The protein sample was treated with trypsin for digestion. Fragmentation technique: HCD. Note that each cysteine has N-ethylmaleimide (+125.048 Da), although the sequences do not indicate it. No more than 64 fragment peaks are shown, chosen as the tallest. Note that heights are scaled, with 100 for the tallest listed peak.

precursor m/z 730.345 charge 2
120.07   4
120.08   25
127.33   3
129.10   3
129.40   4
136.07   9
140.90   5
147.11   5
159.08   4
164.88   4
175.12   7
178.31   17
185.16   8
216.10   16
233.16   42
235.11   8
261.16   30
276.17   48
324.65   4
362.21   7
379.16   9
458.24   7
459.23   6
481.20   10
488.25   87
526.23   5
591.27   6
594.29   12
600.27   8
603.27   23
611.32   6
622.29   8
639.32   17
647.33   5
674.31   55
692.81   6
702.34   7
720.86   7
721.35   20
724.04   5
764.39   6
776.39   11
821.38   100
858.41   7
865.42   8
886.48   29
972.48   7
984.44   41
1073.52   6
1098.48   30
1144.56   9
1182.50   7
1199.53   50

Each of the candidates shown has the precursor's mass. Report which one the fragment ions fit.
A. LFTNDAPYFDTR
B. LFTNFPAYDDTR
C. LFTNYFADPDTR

Option: C; peptide: LFTNYFADPDTR.

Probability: 99%
Assigned peaks: immonium F at 120.08, immonium Y at 136.07, y1 at 175.12, int. TN at 216.10, a2 at 233.16, b2 at 261.16, y2 at 276.17, int. TNY at 379.16, b4-H2O at 458.24, b4-NH3 at 459.23, y4 at 488.25, y10-H2O²⁺ at 591.27, y10²⁺ at 600.27, y5 at 603.27, a5 at 611.32, b5-NH3 at 622.29, b5 at 639.32, y6 at 674.31, y7 at 821.38, y8 at 984.44, y9 at 1098.48, y10-NH3 at 1182.50, y10 at 1199.53